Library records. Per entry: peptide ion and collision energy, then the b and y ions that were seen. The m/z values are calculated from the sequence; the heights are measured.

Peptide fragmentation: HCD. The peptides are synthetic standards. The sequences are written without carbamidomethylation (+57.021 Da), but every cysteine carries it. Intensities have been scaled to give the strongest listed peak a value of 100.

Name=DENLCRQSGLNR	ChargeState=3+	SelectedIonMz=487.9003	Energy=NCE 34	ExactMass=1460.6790
|Mass|norm. int.|label|
|---:|---:|---:|
|175.119|24|y1|
|245.077|36|b2|
|289.162|6|y2|
|359.120|13|b3|
|402.246|5|y3|
|415.733|20|y7++|
|459.267|17|y4|
|472.204|2|b4|
|495.749|70|y8++|
|546.299|15|y5|
|552.291|45|y9++|
|609.312|100|y10++|
|673.833|3|y11++|
|674.358|8|y6|

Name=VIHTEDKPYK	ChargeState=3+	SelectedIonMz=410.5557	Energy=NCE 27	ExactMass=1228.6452
|Mass|norm. int.|label|
|---:|---:|---:|
|147.113|14|y1|
|204.118|8|y3++|
|213.160|10|b2|
|268.166|3|y4++|
|310.176|9|y2|
|325.679|8|y5++|
|350.219|8|b3|
|407.229|44|y3|
|412.219|2|b7++|
|440.724|10|y7++|
|509.254|100|y8++|
|535.324|10|y4|
|542.277|4|b9++|
|565.796|26|y9++|
|580.309|2|b5|
|650.351|5|y5|
|695.336|6|b6|
|779.393|6|y6|
|880.441|17|y7|

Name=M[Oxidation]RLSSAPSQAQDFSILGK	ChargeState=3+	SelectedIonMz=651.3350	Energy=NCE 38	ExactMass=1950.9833
|Mass|norm. int.|label|
|---:|---:|---:|
|147.113|9|y1|
|204.134|34|y2|
|304.144|1|b2|
|317.218|32|y3|
|331.668|2|b6++|
|380.195|3|b7++|
|417.228|3|b3|
|423.711|2|b8++|
|430.302|8|y4|
|487.740|2|b9++|
|504.260|3|b4|
|517.334|11|y5|
|523.258|2|b10++|
|591.292|17|b5|
|662.329|100|b6|
|664.403|11|y6|
|779.430|12|y7|
|846.414|7|b8|
|907.488|6|y8|
|974.472|4|b9|
|978.525|10|y9|
|1045.510|3|b10|
|1106.584|1|y10|
|1193.616|2|y11|

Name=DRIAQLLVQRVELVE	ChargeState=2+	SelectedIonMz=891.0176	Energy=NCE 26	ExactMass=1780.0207
|Mass|norm. int.|label|
|---:|---:|---:|
|247.129|3|y2|
|272.135|3|b2|
|385.219|2|b3|
|456.257|2|b4|
|584.315|2|b5|
|597.359|5|b10++|
|646.893|3|b11++|
|697.399|3|b6|
|711.415|21|b12++|
|744.425|2|y6|
|767.957|9|b13++|
|810.483|2|b7|
|817.491|39|b14++|
|833.504|100|y14++|
|872.484|4|y7|
|909.552|3|b8|
|971.552|2|y8|
|1084.636|2|y9|
|1396.816|1|y12|
|1509.900|3|y13|

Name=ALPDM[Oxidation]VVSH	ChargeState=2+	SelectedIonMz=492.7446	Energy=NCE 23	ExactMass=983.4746
|Mass|norm. int.|label|
|---:|---:|---:|
|156.077|3|y1|
|185.128|6|b2|
|400.684|100|y7++|
|457.226|1|y8++|
|588.281|1|y5|
|703.308|2|y6|
|800.361|23|y7|

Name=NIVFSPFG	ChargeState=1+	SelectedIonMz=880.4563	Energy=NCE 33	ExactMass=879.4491
|Mass|norm. int.|label|
|---:|---:|---:|
|223.108|17|y2|
|228.134|82|b2|
|320.160|100|y3|
|327.203|74|b3|
|407.193|33|y4|
|474.271|13|b4|
|554.261|2|y5|
|561.303|8|b5|
|653.329|2|y6|

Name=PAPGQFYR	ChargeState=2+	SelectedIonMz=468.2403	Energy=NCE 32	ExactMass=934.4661
|Mass|norm. int.|label|
|---:|---:|---:|
|169.097|20|b2|
|175.119|20|y1|
|338.182|3|y2|
|384.195|46|y6++|
|451.230|5|b5|
|485.251|8|y3|
|613.309|11|y4|
|670.331|46|y5|
|767.383|100|y6|
|838.421|17|y7|

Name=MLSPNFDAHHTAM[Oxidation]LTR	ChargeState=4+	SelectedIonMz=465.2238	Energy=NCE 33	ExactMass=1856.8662
|Mass|norm. int.|label|
|---:|---:|---:|
|175.119|35|y1|
|245.132|53|b2|
|276.167|20|y2|
|304.165|5|y5++|
|332.164|24|b3|
|351.847|7|y9+++|
|354.689|4|y6++|
|389.251|29|y3|
|390.189|3|y10+++|
|423.219|55|y7++|
|439.212|3|y11+++|
|477.226|7|y12+++|
|491.748|39|y8++|
|509.577|100|y13+++|
|527.267|50|y9++|
|536.286|26|y4|
|538.588|22|y14+++|
|543.260|8|b5|
|576.283|12|y15+++|
|584.780|53|y10++|
|607.323|31|y5|
|658.314|76|y11++|
|708.371|57|y6|
|715.336|98|y12++|
|763.862|37|y13++|
|807.378|7|y14++|
|845.430|43|y7|
|982.489|8|y8|
|1053.526|3|y9|
|1168.553|2|y10|

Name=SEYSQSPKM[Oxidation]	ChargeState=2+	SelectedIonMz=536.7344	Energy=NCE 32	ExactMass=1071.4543
|Mass|norm. int.|label|
|---:|---:|---:|
|166.053|20|y1|
|217.082|100|b2|
|294.148|21|y2|
|347.165|1|y6++|
|380.145|12|b3|
|391.201|92|y3|
|428.697|8|y7++|
|467.177|5|b4|
|478.233|55|y4|
|606.292|21|y5|
|682.268|3|b6|
|693.324|77|y6|
|856.387|77|y7|

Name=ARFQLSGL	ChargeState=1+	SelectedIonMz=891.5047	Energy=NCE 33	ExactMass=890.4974
|Mass|norm. int.|label|
|---:|---:|---:|
|189.123|5|y2|
|228.146|52|b2|
|375.214|100|b3|
|503.272|33|b4|
|517.298|19|y5|
|616.357|19|b5|
|664.366|14|y6|
|703.389|19|b6|
|760.410|57|b7|
|820.468|14|y7|